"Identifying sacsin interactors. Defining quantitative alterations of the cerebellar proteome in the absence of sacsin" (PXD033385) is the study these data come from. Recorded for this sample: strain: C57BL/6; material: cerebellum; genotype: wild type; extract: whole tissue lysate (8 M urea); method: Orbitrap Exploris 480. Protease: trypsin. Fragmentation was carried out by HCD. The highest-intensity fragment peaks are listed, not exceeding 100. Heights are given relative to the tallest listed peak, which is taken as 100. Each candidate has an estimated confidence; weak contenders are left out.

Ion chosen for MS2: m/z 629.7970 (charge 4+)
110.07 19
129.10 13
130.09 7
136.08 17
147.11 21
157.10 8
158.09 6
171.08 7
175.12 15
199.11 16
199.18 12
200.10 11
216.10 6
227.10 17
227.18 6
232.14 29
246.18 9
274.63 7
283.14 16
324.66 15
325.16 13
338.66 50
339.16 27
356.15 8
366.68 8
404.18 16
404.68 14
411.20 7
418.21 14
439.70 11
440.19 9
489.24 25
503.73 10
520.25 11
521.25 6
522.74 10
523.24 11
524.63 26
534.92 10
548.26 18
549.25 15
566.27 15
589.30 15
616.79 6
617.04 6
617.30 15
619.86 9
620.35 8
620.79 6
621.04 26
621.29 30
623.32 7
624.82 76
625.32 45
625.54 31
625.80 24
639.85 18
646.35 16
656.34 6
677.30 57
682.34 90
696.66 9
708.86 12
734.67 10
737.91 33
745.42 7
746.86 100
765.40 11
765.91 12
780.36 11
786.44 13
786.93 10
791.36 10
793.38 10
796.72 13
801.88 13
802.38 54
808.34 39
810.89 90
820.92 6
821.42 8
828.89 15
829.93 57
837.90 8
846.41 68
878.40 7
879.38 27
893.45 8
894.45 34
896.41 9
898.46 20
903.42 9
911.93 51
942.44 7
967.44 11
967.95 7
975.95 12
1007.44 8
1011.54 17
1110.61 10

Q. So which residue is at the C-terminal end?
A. R (arginine).

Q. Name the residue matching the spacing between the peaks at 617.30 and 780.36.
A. The difference is 163.06, which corresponds to tyrosine (Y), residue mass 163.06.

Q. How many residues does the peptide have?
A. 22 residues in total.

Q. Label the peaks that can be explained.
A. 746.86 is y13²⁺, 810.89 is y14²⁺, 682.34 is y12²⁺, 624.82 is y11²⁺, 846.41 is y15²⁺, 677.30 is b6-NH3, 802.38 is y14-NH3²⁺, 911.93 is y16²⁺, 338.66 is b6-H2O²⁺, 808.34 is b7-NH3, 625.54 is prec-NH3⁴⁺, 232.14 is y2, 879.38 is b8-NH3, 489.24 is y5, 110.07 is immonium H, 548.26 is b5-H2O, 136.08 is immonium Y, 404.18 is b7-H2O²⁺, 175.12 is y1, 617.30 is y6, 566.27 is b5, 589.30 is y10²⁺, 404.68 is b7-NH3²⁺, 418.21 is y4, 801.88 is y14-H2O²⁺, 796.72 is y21³⁺, 975.95 is y17²⁺, 967.44 is y17-NH3²⁺, 780.36 is y7, 200.10 is internal-AQ, 439.70 is b8-H2O²⁺, 734.67 is y19³⁺, 503.73 is b9-H2O²⁺, 440.19 is b8-NH3²⁺, 896.41 is b8, 696.66 is y18³⁺, 903.42 is y16-NH3²⁺, 893.45 is y8, 1007.44 is b9-NH3, 837.90 is y15-NH3²⁺, 411.20 is b4-H2O, 274.63 is b5-H2O²⁺, 216.10 is b2, 158.09 is y1-NH3

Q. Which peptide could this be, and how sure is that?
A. QSVNHQMAQEDAQRLYQAGEGR (confidence 0.99)

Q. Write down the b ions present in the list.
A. b2, b5 and b8.

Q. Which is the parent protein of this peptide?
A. Annexin A7 (Anxa7, Q07076, Mus musculus), residues 310 to 331.

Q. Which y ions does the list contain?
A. y1, y2, y4, y5, y6, y7, y8, y10, y11, y12, y13, y14, y15, y16, y17, y18, y19 and y21.